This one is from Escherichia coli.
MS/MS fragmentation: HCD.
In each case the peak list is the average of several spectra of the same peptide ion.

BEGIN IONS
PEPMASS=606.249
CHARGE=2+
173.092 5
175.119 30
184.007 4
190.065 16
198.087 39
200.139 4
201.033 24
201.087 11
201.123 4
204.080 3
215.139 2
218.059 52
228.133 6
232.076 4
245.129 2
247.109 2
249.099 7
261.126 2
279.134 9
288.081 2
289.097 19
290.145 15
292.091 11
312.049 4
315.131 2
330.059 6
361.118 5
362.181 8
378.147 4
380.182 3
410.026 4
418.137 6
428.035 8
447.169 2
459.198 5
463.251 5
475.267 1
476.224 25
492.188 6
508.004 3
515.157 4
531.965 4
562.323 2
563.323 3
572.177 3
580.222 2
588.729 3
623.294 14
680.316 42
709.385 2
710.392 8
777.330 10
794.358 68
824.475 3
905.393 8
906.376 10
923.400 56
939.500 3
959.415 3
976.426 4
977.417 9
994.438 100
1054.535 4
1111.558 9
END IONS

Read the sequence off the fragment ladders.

Precursor: m/z 606.249; charge: 2+; neutral mass: 1210.483 Da.

From a start of water plus a proton (19.018), the y ions read from the C-terminal end:
y1 175.119: +156.101 = R
y2 290.145: +115.026 = D
y3 476.224: +186.079 = W
y4 623.294: +147.070 = F
y5 680.316: +57.022 = G
y6 794.358: +114.042 = N
y7 923.400: +129.042 = E
y8 994.438: +71.038 = A
Step from the final y ion to the whole peptide (MH+): 217.05 = a mass that would fit C + N

With a proton (1.007) as the starting point, the b ladder from the N-terminus reads:
b2 218.059: +217.052 = a mass that would fit C + N
b3 289.097: +71.038 = A
b4 418.137: +129.040 = E

What the steps support is (217.052 Da)AENGFWDR; they leave the rest open.

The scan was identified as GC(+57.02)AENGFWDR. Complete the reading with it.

- GC(+57.02): calculated 217.052, observed 217.052
Whole peptide: calculated 1210.483 Da, measured 1210.483.

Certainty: confident, 99%
Peaks accounted for:
y1: 175.119
y2: 290.145
y3: 476.224
y4: 623.294
y5: 680.316
y6: 794.358
y7: 923.400
y8: 994.438
b2: 218.059
b3: 289.097
b4: 418.137
y3-NH3: 459.198
y6-NH3: 777.330
y7-H2O: 905.393
y7-NH3: 906.376
y8-H2O: 976.426
y8-NH3: 977.417
b5-NH3: 515.157
b6-NH3: 572.177
a2: 190.065
int(AE-CO): 173.092
int(AE): 201.087
int(C(+57.02)A-CO): 204.080
int(C(+57.02)A): 232.076
int(AEN): 315.131
int(C(+57.02)AE): 361.118